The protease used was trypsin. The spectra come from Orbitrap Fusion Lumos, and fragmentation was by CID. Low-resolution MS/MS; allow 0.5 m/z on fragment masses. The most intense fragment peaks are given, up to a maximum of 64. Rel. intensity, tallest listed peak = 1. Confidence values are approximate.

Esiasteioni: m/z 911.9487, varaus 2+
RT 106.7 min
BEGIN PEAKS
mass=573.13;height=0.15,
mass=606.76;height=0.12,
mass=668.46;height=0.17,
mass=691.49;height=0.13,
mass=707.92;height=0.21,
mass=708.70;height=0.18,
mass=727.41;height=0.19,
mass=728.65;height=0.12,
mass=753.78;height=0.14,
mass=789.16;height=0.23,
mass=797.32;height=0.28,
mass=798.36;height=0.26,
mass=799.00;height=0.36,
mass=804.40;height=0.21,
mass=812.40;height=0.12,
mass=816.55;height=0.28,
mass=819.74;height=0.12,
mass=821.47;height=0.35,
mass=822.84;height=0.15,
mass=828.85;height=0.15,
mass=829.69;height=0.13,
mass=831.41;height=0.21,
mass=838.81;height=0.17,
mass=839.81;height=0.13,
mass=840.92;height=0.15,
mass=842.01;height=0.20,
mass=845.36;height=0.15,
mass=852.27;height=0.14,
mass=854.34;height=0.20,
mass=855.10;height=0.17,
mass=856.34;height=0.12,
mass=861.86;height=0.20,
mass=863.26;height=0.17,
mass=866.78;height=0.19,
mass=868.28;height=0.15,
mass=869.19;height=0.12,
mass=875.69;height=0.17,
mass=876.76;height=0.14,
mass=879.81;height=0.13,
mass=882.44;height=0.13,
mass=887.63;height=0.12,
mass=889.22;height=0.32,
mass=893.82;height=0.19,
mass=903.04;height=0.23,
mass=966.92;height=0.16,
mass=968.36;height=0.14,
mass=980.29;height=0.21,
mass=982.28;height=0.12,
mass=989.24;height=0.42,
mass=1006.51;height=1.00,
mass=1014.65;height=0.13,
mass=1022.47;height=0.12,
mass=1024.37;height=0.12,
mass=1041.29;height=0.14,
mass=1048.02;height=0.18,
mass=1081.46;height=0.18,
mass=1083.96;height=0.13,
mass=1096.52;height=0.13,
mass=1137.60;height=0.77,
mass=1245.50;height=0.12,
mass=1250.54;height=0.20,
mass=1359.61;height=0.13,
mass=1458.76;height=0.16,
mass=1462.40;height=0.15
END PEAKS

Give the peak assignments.
821.47: y7, 1006.51: y9, 1137.60: y10, 1250.54: y11, 573.13: b5, 804.40: y7-NH3, 668.46: b6-H2O, 1245.50: b11-NH3, 903.04: precursor-H2O++

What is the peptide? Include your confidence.
TINDEIMGQIM[+15.9949]EAITK (near certain)

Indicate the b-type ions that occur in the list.
b5.

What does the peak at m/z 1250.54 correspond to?
For m/z 1250.54, the assignment is y11: the last 11 residues (IMGQIMEAITK), charge 1+.

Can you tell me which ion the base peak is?
m/z 1006.51 = y9; the last 9 residues (GQIMEAITK), charge 1+.

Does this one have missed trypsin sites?
No.